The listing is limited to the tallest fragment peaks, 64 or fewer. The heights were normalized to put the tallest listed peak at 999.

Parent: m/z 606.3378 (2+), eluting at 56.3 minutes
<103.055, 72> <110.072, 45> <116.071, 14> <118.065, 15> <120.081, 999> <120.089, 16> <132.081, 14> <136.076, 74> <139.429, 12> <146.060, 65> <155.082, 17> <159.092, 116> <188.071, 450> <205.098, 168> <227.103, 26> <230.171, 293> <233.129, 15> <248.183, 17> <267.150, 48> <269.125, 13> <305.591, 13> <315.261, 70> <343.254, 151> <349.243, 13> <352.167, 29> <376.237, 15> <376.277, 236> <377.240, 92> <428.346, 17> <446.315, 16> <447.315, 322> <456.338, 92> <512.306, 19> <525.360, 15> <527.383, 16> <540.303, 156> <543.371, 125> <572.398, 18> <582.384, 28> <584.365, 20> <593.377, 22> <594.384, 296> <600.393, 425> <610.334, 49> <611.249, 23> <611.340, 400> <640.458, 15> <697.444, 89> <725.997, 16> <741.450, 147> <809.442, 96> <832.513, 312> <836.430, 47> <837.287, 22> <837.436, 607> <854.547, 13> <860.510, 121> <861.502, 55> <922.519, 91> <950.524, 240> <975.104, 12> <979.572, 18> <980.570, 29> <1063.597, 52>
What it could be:
1) (+229.16)-LLSGPYFW - 99%
PTMs: a TMT 6/10/11-plex tag on the N-terminus
Molecular formula: C59[13C]4H87N10[15N]O13
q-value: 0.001
Source protein: Basement membrane-specific heparan sulfate proteoglycan core protein (HSPG2, P98160)
Protein positions: 984-991
Species: Homo sapiens
Neutral mass: 1210.661 Da
Cleavage: one end was not made by the enzyme
Fragment matches: y1+ (205.098), y2+ (352.167), b1+ (343.254), b2+ (456.338), b3+ (543.371), b4+ (600.393), b5+ (697.444), b6+ (860.510), b3-H2O+ (525.360), b4-H2O+ (582.384), a1+ (315.261), a2+ (428.346), a4+ (572.398), a6+ (832.513), Imm-F (120.081), Imm-Y (136.076), Imm-W (159.092), intact tag (230.171)

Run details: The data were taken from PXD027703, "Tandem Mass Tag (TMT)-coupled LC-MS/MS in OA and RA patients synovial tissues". The sample originates from Homo sapiens. Protein cleavage by trypsin. Spectra from Q Exactive, fragmentation method HCD.